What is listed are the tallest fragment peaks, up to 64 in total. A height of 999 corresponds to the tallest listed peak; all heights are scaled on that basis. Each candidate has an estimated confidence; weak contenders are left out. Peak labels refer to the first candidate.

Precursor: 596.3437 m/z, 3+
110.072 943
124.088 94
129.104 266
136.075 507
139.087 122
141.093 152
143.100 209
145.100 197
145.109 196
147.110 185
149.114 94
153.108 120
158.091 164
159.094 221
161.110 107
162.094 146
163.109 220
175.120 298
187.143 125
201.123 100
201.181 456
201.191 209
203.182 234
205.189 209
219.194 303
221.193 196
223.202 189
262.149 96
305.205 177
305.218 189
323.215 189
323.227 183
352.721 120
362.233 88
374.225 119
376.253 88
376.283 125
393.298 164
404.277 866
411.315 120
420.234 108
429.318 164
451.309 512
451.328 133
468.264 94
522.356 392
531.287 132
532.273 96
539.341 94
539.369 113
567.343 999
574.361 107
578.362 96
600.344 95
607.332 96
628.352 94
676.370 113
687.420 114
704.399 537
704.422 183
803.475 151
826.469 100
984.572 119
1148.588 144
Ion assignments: 522.356 y2 | 984.572 y6 | 404.277 b1 | 567.343 b2 | 704.399 b3 | 803.475 b4 | 531.287 b6-H2O++ | 1148.588 b7-H2O | 376.283 a1 | 539.341 a2 | 110.072 H immonium | 136.075 Y immonium
Peptide candidates:
* [+304.2054]-VYHVFESVAK[+304.2054] (98%)
Modified residues: an iTRAQ 8-plex tag on the N-terminus and an iTRAQ 8-plex tag on K10 | Molecular formula: C70[13C]14H131N19[15N]2O21 | Calculated monoisotopic mass: 1786.0239 Da | Intensity explained: 37% | Bonds covered: 5 of 9 | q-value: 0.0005 | From protein: 2-methoxy-6-polyprenyl-1,4-benzoquinol methylase, mitochondrial (COQ5, A0ABI8A2C8) | Residues: 83-92 | Species: Felis catus | Order taken from the database: F5-V8, A9-K10

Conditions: Organism(s): Felis catus. Experimental condition: time: 7 days post-infection. Proteolytic enzyme: trypsin. The spectra were recorded on TripleTOF 5600.